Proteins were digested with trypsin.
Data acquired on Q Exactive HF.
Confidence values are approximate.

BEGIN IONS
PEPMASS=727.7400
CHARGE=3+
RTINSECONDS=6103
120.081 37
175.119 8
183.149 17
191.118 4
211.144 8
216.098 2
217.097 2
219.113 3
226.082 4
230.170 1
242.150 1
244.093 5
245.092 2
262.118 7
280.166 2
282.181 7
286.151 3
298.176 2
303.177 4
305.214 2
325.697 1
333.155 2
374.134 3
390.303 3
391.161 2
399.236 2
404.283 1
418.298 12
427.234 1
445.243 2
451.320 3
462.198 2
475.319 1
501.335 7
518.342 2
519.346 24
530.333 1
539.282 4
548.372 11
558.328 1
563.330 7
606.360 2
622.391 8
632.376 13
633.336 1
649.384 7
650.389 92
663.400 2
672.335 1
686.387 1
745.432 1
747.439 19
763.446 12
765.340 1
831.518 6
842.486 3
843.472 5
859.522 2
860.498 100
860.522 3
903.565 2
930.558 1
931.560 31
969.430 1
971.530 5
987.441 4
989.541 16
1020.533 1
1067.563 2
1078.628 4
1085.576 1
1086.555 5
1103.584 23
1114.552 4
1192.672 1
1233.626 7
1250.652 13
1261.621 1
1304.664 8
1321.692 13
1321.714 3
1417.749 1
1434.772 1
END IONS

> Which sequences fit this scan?
(+304.21)-ITMPIAFNEPLSFLQR, 99%

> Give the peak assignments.
860.498 -> y7; 650.389 -> b3; 120.081 -> Imm-F; 931.560 -> b6; 519.346 -> b2; 1103.584 -> y9; 747.439 -> b4; 183.149 -> PI-CO internal; 989.541 -> y8; 632.376 -> b3-H2O; 1250.652 -> y10; 1321.692 -> y11; 418.298 -> b1; 763.446 -> y6; 175.119 -> y1; 622.391 -> a3; 211.144 -> PI internal; 501.335 -> b2-H2O; 563.330 -> y4; 262.118 -> FN internal; 282.181 -> PIA internal; 1233.626 -> y10-NH3; 843.472 -> y7-NH3; 971.530 -> y8-H2O; 1086.555 -> y9-NH3; 244.093 -> NE internal; 191.118 -> AF-CO internal; 226.082 -> NE-H2O internal; 1078.628 -> b7; 303.177 -> y2; 1321.714 -> b9; 390.303 -> a1; 842.486 -> y7-H2O; 219.113 -> AF internal; 860.522 -> b5; 286.151 -> y2-NH3; 391.161 -> FNE internal; 298.176 -> PLS internal; 305.214 -> cleaved tag; 445.243 -> PLSF internal; 216.098 -> NE-CO internal; 399.236 -> y3-NH3; 903.565 -> a6; 333.155 -> AFN internal; 280.166 -> PLS-H2O internal; 462.198 -> AFNE internal; 1192.672 -> b8; 1434.772 -> y12; 672.335 -> PIAFNE internal; 558.328 -> PLSFL internal; 1417.749 -> y12-NH3; 745.432 -> y6-H2O; 633.336 -> y5-NH3; 686.387 -> PLSFLQ internal; 1085.576 -> y9-H2O; 242.150 -> LQ internal

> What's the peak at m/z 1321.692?
That's y11 at m/z 1321.692, in other words the last 11 residues (AFNEPLSFLQR), charge 1+.

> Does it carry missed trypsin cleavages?
Missed sites: 0.